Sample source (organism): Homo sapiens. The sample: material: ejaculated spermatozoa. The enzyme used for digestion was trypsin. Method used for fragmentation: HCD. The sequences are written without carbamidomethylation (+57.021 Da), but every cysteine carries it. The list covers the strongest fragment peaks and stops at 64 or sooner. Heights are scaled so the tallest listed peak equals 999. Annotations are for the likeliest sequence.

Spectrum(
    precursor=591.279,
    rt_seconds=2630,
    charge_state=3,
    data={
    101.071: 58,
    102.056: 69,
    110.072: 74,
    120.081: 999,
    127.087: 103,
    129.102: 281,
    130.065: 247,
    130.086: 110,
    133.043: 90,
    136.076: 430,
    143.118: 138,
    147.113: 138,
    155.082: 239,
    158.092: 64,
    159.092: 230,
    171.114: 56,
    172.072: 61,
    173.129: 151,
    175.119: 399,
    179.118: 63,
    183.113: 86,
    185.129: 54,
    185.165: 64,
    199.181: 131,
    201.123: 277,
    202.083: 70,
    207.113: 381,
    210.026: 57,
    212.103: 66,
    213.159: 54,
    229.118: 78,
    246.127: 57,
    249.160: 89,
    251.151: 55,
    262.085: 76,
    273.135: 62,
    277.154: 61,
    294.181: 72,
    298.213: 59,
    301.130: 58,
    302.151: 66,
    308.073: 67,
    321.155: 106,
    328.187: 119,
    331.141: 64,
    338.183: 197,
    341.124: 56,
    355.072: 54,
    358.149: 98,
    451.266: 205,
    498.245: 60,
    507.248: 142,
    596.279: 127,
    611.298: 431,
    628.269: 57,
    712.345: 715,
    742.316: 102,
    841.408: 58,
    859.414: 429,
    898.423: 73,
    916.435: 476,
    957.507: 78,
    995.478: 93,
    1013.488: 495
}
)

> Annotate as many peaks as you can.
175.119 -> y1 | 338.183 -> y2 | 451.266 -> y3 | 611.298 -> y4 | 712.345 -> y5 | 859.414 -> y6 | 916.435 -> y7 | 1013.488 -> y8 | 507.248 -> y8(2+) | 201.123 -> b2 | 158.092 -> y1-NH3 | 321.155 -> y2-NH3 | 841.408 -> y6-H2O | 898.423 -> y7-H2O | 995.478 -> y8-H2O | 498.245 -> y8-H2O(2+) | 183.113 -> b2-H2O | 628.269 -> b6-NH3 | 742.316 -> b7-NH3 | 173.129 -> a2 | 127.087 -> int(PG-CO) | 155.082 -> int(PG) | 172.072 -> int(GN) | 202.083 -> int(SN) | 212.103 -> int(NP) | 249.160 -> int(LY-CO) | 262.085 -> int(TC) | 273.135 -> int(NW-CO) | 277.154 -> int(LY) | 301.130 -> int(NW) | 302.151 -> int(PGF) | 358.149 -> int(NWG) | 120.081 -> immonium F | 133.043 -> immonium C(cam) | 136.076 -> immonium Y | 159.092 -> immonium W

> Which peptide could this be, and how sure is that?
  ISSNWGNPGFTCLYR, high, 99%

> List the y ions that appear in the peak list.
y1, y2, y3, y4, y5, y6, y7 and y8.